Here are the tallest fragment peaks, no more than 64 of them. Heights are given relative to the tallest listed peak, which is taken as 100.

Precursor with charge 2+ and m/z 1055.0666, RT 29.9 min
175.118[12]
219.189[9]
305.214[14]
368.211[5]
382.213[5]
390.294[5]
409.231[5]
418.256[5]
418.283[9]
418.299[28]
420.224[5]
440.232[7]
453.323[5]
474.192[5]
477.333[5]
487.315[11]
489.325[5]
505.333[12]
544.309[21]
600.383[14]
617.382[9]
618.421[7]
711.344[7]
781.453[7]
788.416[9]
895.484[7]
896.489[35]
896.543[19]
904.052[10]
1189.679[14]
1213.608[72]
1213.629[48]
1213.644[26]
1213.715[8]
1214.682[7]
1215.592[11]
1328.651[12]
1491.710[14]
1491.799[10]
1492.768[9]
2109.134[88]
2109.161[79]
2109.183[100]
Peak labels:
- 1213.608: y10
- 896.489: b5
- 418.299: b1
- 305.214: whole tag
- 1491.710: y12
- 505.333: b2
- 1328.651: y11
- 175.118: y1
- 487.315: b2-H2O
- 618.421: b3
- 477.333: a2
Leading candidate: [iTRAQ8plex]-LSIYDPQVTEDQIQR
Confidence in the match: 90%
Calculated monoisotopic mass: 2108.1057 Da
Intensity explained: 28%
Cleavages seen: 6 of 14
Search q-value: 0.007
Precursor neutral mass: 2108.119 Da

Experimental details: Taxonomy: Arachis hypogaea. Sample conditions: run type: fraction series; material: shell; extract: high-pH reversed-phase peptide fraction; itraq channels: mixed treatment conditions. The peptides come from proteins digested with trypsin. Spectra from TripleTOF 5600.